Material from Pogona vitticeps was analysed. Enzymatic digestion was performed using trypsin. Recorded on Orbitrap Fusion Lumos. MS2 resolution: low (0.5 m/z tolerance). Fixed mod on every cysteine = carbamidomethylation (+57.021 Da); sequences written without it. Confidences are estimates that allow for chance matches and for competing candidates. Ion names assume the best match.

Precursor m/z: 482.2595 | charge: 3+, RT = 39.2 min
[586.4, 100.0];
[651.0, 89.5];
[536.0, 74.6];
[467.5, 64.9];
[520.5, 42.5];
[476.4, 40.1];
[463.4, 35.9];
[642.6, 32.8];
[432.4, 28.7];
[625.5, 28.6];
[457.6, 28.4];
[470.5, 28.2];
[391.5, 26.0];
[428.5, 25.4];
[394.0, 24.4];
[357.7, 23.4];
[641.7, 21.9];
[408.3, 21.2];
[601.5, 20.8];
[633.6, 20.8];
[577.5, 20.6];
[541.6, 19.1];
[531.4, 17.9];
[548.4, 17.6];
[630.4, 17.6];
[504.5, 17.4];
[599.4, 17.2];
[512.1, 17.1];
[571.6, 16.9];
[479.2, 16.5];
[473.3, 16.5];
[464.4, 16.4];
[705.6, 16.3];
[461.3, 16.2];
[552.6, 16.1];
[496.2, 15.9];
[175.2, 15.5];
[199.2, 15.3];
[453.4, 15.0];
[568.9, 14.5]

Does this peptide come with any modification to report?
The answer is no.

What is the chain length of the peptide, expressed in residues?
It has 13 residues.

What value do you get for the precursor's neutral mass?
1443.757 Da, the result of (m/z minus 1.00728) times 3.

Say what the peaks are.
175.2,y(1) +R
432.4,y(4) +VAS
531.4,y(5) +V
630.4,y(6) +V
394.0,y(7)++ +R
467.5,y(8)++ +F
536.0,y(9)++ +H
586.4,y(10)++ +T
391.5,y(10)+++
651.0,y(11)++ +E
463.4,y(12)+++ +S
512.1,b(5)
408.3,b(7)++ +FR
476.4,prec-H2O+++

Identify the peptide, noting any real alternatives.
GSETHFRVVVASR
Reliability: near certain

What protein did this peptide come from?
BolA-like protein 1 (BOLA1, A0A6J0TZN9), residues 67 to 79.

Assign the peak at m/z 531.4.
The peak at m/z 531.4 belongs to y(5), i.e. the last 5 residues (VVASR), charge 1+.

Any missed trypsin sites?
1, C-terminal to R7.